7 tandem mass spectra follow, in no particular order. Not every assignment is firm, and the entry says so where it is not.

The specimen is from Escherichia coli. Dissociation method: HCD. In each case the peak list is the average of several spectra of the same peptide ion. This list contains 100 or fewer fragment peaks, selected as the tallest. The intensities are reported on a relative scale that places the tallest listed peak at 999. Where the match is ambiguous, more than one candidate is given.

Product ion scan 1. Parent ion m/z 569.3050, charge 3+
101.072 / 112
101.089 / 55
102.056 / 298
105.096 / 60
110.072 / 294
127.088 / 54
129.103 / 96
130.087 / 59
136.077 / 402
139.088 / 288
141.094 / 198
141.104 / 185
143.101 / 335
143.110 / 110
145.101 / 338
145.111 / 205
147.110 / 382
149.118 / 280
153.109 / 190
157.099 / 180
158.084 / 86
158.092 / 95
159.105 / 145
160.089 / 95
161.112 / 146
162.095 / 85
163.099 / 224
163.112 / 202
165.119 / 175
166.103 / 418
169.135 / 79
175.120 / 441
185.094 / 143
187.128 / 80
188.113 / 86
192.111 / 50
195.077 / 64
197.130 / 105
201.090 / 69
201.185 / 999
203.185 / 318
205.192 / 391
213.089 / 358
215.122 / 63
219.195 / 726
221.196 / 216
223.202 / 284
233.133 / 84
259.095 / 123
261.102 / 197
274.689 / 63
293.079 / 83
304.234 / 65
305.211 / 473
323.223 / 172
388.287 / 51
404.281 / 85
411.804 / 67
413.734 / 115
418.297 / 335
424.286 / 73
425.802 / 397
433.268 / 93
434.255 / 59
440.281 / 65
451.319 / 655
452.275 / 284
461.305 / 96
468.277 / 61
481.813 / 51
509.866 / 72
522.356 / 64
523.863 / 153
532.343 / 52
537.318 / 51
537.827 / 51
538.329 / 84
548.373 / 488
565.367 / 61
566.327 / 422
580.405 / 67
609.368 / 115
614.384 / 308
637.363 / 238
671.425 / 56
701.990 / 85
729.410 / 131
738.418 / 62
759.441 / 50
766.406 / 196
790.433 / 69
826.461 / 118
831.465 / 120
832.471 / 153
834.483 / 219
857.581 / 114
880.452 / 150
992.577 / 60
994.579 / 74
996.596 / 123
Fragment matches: 451.319 = y1, 305.211 = whole tag, 566.327 = b2, 136.077 = Y immonium, 614.384 = y2, 102.056 = E immonium, 637.363 = b3, 766.406 = b4, 880.452 = b5, 729.410 = y3, 826.461 = y4, 413.734 = y4(2+), 609.368 = a3, 538.329 = a2, 424.286 = a1, 738.418 = a4
Top candidate: [iTRAQ8plex]-FNAENPDYK[iTRAQ8plex]
Match probability: 0.99

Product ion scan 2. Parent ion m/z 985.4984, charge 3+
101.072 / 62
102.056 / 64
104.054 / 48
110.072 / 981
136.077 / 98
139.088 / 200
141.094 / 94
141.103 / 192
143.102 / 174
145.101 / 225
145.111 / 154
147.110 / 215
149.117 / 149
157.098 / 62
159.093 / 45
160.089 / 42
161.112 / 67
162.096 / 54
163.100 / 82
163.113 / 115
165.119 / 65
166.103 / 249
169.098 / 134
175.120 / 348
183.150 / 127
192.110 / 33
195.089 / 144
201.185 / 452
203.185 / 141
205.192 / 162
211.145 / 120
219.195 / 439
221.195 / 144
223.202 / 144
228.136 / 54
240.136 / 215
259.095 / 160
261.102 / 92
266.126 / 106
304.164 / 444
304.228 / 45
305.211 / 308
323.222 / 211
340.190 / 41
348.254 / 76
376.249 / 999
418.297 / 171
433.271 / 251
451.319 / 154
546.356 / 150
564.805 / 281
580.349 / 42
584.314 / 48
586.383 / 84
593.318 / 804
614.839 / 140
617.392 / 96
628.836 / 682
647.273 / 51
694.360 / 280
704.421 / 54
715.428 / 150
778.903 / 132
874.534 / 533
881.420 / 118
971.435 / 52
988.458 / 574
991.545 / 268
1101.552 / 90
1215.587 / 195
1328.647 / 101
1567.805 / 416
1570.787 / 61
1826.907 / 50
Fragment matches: 376.249 = b1, 110.072 = H immonium, 593.318 = b8(2+), 628.836 = b9(2+), 988.458 = y8, 304.164 = y2, 1567.805 = y14, 175.120 = y1, 305.211 = whole tag, 564.805 = b7(2+), 694.360 = b10(2+), 991.545 = b6, 240.136 = int. PAA, 1215.587 = y10, 141.103 = int. PA-28, 715.428 = b4, 195.089 = int. HG, 169.098 = int. PA, 183.150 = int. PI-28, 211.145 = int. PI, 266.126 = int. HGA, 1328.647 = y11, 1101.552 = y9, 586.383 = b3, 348.254 = a1, 102.056 = E immonium, 228.136 = int. IN, 971.435 = y8-17, 647.273 = y5, 1826.907 = y17, 584.314 = b8-18(2+), 104.054 = M immonium, 580.349 = int. PAAINL, 340.190 = int. PIE
Top candidate: [iTRAQ8plex]-APIEFEHGAMPAAINLPLMNNDER
Match probability: 0.99

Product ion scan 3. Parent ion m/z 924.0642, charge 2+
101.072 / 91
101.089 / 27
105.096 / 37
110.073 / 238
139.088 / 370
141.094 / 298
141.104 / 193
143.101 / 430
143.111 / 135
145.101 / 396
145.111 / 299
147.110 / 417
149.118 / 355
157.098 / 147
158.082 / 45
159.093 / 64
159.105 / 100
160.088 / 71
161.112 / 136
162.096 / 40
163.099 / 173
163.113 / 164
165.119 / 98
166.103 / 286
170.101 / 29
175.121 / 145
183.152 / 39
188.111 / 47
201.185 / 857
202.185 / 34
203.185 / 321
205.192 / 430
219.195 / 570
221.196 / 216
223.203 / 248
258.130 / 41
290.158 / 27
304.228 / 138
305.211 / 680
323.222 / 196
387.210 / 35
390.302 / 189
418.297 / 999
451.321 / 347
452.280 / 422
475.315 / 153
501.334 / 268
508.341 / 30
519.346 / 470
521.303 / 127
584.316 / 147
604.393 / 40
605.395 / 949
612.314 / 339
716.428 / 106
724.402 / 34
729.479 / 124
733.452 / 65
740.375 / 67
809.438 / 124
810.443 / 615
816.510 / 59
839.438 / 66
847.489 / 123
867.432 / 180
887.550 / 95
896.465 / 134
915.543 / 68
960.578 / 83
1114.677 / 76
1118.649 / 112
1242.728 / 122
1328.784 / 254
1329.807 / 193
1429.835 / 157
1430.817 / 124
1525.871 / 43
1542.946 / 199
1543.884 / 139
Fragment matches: 418.297 = b1, 605.395 = y3, 305.211 = whole tag, 519.346 = b2, 451.321 = y1, 501.334 = b2-18, 1328.784 = y10, 1329.807 = y10 isotope, 390.302 = a1, 1429.835 = y11, 1430.817 = y11 isotope, 729.479 = b4, 847.489 = y5, 1242.728 = b9, 1118.649 = y8, 716.428 = y4-17, 887.550 = b6, 101.072 = Q immonium, 960.578 = y6, 1114.677 = b8, 915.543 = precursor-17(2+), 733.452 = y4, 816.510 = b5, 508.341 = y2
Top candidate: [iTRAQ8plex]-ITPISALNQPGK[iTRAQ8plex]
Match probability: 0.99

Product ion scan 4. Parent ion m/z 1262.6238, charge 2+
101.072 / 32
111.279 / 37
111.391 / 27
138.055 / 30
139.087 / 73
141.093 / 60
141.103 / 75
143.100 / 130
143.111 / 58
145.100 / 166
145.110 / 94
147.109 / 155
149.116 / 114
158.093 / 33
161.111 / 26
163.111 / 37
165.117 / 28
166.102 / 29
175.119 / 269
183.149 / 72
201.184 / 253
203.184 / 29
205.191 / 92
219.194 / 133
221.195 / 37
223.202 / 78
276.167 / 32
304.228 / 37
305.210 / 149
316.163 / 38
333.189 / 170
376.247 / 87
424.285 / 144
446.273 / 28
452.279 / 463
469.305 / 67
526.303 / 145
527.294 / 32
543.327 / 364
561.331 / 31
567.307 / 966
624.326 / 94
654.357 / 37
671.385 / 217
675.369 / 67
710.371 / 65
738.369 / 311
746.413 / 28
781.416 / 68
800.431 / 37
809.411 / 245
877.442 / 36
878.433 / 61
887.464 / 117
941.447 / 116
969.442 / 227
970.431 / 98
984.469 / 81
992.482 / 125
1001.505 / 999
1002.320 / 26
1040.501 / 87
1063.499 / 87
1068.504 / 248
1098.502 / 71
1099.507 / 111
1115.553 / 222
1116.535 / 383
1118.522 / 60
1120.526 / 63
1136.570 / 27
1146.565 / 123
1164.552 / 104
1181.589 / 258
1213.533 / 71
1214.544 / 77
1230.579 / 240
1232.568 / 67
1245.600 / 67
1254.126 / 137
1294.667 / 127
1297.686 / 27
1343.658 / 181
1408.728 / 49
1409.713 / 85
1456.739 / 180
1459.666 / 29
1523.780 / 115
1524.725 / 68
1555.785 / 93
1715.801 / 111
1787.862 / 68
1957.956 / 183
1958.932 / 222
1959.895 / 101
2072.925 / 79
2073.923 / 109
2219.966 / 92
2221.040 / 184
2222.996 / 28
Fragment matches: 1001.505 = y9, 567.307 = b2, 452.279 = b1, 1116.535 = y10, 543.327 = y5, 738.369 = b4, 175.119 = y1, 1181.589 = b8, 1068.504 = b7, 809.411 = b5, 1230.579 = y11, 969.442 = b6, 1958.932 = y18 isotope, 671.385 = y6, 1957.956 = y18, 1343.658 = y12, 1456.739 = y13, 333.189 = y3, 305.210 = whole tag, 526.303 = y5-17, 424.285 = a1, 1254.126 = precursor-17(2+), 1294.667 = b9, 887.464 = y8, 941.447 = a6, 1523.780 = b11, 1099.507 = y10-17, 1715.801 = y15, 2073.923 = y19 isotope, 1164.552 = b8-17, 970.431 = b6 isotope, 624.326 = b3, 1555.785 = y14, 984.469 = y9-17, 2072.925 = y19, 1214.544 = y11-17 isotope, 1098.502 = y10-18, 1213.533 = y11-17, 781.416 = a5, 710.371 = a4, 1408.728 = b10, 316.163 = y3-17, 654.357 = y6-17, 800.431 = y7, 158.093 = y1-17, 101.072 = Q immonium, 276.167 = y2, 446.273 = y4
Top candidate: [iTRAQ8plex]-FDGNAC[Carbamidomethyl]VLLNN[Deamidated]NSEQPIGTR
Match probability: 0.80
Also possible: [iTRAQ8plex]-FDGNAC[Carbamidomethyl]VLLN[Deamidated]NNSEQPIGTR 0.20

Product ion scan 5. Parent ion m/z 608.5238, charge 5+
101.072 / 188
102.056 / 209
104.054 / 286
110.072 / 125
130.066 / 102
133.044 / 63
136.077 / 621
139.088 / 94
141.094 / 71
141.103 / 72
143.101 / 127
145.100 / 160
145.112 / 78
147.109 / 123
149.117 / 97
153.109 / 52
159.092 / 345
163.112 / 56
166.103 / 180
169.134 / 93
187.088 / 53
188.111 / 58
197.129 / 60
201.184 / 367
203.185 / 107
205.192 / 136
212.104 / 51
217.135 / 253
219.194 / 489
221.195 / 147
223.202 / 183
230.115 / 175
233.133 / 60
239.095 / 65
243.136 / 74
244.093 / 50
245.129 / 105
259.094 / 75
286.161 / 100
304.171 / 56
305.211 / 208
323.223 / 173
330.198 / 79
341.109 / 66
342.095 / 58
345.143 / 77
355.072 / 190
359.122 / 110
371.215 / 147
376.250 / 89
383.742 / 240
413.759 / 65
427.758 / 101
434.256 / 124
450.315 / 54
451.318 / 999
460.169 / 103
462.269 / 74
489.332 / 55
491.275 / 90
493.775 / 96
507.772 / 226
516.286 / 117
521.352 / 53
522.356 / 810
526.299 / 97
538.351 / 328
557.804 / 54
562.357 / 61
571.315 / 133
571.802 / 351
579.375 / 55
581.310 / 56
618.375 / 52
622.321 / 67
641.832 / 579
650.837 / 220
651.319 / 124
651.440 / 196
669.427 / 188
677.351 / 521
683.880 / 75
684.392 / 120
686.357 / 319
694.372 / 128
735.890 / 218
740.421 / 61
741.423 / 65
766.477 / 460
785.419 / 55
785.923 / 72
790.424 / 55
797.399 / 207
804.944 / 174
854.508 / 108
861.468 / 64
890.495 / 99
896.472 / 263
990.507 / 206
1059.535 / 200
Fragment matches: 451.318 = y1, 522.356 = y2, 641.832 = b9-18(2+), 677.351 = b10-18(2+), 766.477 = y4, 571.802 = b7(2+), 686.357 = b10(2+), 104.054 = M immonium, 217.135 = int. PF-28, 383.742 = y4(2+), 507.772 = b6(2+), 650.837 = b9(2+), 735.890 = b11(2+), 102.056 = E immonium, 305.211 = whole tag, 669.427 = y3, 101.072 = Q immonium, 230.115 = int. TQ, 371.215 = b4(2+), 571.315 = b2, 110.072 = H immonium, 434.256 = b1, 684.392 = b3, 359.122 = int. QDD, 854.508 = b5, 245.129 = int. PF, 460.169 = int. TQDD, 427.758 = b5(2+), 286.161 = b2(2+), 345.143 = int. TQD, 785.923 = b12(2+) isotope, 741.423 = b4, 861.468 = y13-17(2+), 133.044 = C(cam) immonium, 785.419 = b12(2+), 212.104 = int. TQ-18, 244.093 = int. QD
Top candidate: [iTRAQ8plex]-EHLGLC[Carbamidomethyl]QASAVVMTQDDLPFAK[iTRAQ8plex]
Match probability: 0.99

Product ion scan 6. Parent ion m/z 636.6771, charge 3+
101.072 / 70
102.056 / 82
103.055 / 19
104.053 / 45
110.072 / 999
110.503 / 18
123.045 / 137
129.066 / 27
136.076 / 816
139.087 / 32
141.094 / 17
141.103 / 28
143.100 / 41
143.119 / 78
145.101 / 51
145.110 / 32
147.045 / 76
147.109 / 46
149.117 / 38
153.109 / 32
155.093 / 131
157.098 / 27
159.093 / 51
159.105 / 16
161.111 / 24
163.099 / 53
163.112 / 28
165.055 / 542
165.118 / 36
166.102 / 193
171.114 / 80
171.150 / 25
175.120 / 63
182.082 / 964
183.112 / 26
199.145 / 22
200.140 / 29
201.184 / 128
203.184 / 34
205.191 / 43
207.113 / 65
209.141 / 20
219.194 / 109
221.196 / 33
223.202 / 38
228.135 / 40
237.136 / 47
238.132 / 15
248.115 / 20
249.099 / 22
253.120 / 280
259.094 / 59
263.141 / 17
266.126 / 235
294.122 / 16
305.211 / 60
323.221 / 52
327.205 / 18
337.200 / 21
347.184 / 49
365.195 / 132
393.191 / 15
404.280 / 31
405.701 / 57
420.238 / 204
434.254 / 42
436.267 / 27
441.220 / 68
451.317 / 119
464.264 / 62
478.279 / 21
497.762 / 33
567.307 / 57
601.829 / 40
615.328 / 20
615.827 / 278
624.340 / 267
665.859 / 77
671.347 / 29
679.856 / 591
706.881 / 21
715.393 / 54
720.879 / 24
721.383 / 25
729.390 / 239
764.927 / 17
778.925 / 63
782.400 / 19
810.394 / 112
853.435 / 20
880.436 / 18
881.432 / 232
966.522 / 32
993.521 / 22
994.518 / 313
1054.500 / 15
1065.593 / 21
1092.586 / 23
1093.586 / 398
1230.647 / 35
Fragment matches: 110.072 = H immonium, 182.082 = y1, 136.076 = Y immonium, 679.856 = b9(2+), 1093.586 = b7, 994.518 = b6, 253.120 = y2, 615.827 = b8(2+), 729.390 = b10(2+), 266.126 = int. HQ, 881.432 = b5, 420.238 = b1, 365.195 = int. VHQ, 810.394 = b4, 102.056 = E immonium, 171.114 = int. VA, 143.119 = int. VA-28, 101.072 = Q immonium, 778.925 = b11(2+), 464.264 = int. VHQV, 305.211 = whole tag, 567.307 = b2, 237.136 = int. VH, 228.135 = int. QV, 1230.647 = b8, 966.522 = a6, 200.140 = int. QV-28, 171.150 = int. VV-28, 721.383 = b10-17(2+) isotope, 720.879 = b10-17(2+), 199.145 = int. VV, 1065.593 = a7, 478.279 = int. LVHQ, 209.141 = int. VH-28, 853.435 = a5, 782.400 = a4, 327.205 = int. QVV, 238.132 = int. HQ-28
Top candidate: [iTRAQ8plex]-DFNEALVHQVVVAY
Match probability: 0.99

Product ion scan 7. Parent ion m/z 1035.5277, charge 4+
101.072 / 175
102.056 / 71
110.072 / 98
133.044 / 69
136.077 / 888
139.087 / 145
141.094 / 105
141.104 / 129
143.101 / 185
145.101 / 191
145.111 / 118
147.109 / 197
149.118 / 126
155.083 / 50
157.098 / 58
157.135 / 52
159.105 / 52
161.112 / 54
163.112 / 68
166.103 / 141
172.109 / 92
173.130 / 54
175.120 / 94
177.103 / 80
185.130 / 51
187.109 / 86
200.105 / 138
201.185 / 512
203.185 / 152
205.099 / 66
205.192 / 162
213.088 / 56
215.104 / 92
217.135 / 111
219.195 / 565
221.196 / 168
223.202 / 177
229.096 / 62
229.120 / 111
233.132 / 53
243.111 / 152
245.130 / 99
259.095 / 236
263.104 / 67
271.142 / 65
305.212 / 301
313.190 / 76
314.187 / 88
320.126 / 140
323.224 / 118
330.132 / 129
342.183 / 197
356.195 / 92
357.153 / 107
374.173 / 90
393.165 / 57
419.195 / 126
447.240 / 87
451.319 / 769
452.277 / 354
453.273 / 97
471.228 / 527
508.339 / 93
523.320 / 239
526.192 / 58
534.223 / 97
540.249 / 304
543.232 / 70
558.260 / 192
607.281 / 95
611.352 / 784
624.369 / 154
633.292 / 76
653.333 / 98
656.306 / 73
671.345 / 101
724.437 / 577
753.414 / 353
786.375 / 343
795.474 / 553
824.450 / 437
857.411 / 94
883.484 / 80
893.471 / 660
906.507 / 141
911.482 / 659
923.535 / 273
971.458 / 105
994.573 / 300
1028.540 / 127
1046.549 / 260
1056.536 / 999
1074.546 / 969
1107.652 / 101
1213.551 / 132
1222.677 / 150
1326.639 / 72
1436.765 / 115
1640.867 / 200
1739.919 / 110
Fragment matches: 1056.536 = b7-18, 1074.546 = b7, 136.077 = Y immonium, 611.352 = y2, 451.319 = y1, 893.471 = b6-18, 911.482 = b6, 724.437 = y3, 795.474 = y4, 471.228 = int. PPFE, 824.450 = b5, 452.277 = b1, 753.414 = b4, 305.212 = whole tag, 994.573 = y6, 923.535 = y5, 1046.549 = a7, 523.320 = b2, 1640.867 = y12, 342.183 = int. PPF, 558.260 = int. PPFES, 101.072 = Q immonium, 624.369 = b3, 243.111 = int. NQ, 1222.677 = y8, 906.507 = y5-17, 320.126 = int. GFD, 200.105 = int. AQ, 330.132 = int. DVD, 419.195 = int. ASYP, 1436.765 = y10, 229.120 = int. ID, 217.135 = int. PF-28, 1739.919 = y13, 357.153 = int. NNQ, 671.345 = int. PPFESI, 1107.652 = y7, 245.130 = int. PF, 453.273 = b1 isotope, 172.109 = int. AQ-28, 215.104 = int. DV, 356.195 = int. NQI, 374.173 = int. PFE, 187.109 = int. DV-28, 177.103 = int. GF-28, 883.484 = a6, 313.190 = int. LAQ, 102.056 = E immonium, 133.044 = C(cam) immonium, 263.104 = int. FD, 205.099 = int. GF, 271.142 = int. AQA, 229.096 = int. NN, 157.098 = int. VG, 157.135 = int. LA-28, 185.130 = int. LA
Top candidate: [iTRAQ8plex]-FATEASYPPFESIDANNQIVGFDVDLAQALC[Carbamidomethyl]K[iTRAQ8plex]
Match probability: 0.99